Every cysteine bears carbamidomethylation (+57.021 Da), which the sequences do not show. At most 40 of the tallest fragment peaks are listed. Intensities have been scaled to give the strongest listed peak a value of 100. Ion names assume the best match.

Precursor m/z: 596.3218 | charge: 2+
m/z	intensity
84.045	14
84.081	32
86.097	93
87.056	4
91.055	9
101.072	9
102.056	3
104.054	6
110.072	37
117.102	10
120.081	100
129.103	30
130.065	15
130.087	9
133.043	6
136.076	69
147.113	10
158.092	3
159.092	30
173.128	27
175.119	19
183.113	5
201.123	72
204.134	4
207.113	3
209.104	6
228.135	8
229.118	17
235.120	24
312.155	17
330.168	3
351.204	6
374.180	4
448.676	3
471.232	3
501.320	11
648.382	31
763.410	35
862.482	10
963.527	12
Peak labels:
m/z 175.119: y1
m/z 501.320: y5
m/z 648.382: y6
m/z 763.410: y7
m/z 862.482: y8
m/z 963.527: y9
m/z 229.118: b2
m/z 330.168: b3
m/z 158.092: y1-17
m/z 312.155: b3-18
m/z 201.123: a2
m/z 86.097: L/I immonium
m/z 120.081: F immonium
ID: DLTVDFGVLGR, probability 99%
Modifications: none | Elemental formula: C53H86N14O17 | Precursor error: -0.4 ppm | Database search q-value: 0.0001 | Observed mass: 1190.629 Da

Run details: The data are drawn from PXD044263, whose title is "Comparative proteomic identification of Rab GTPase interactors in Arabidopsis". Taxonomy: Arabidopsis thaliana. Experimental condition: strain: Col-0; material: roots; treatment: naphthyl acetic acid; dose: 5 µM; time: 3 days after treatment (17 days growth); medium: 0.3x Murashige and Skoog, 1% sucrose, liquid; extract: anti-GFP co-immunoprecipitation of crosslinked microsomes. The proteins were cleaved with trypsin. Instrument for these spectra: Q Exactive.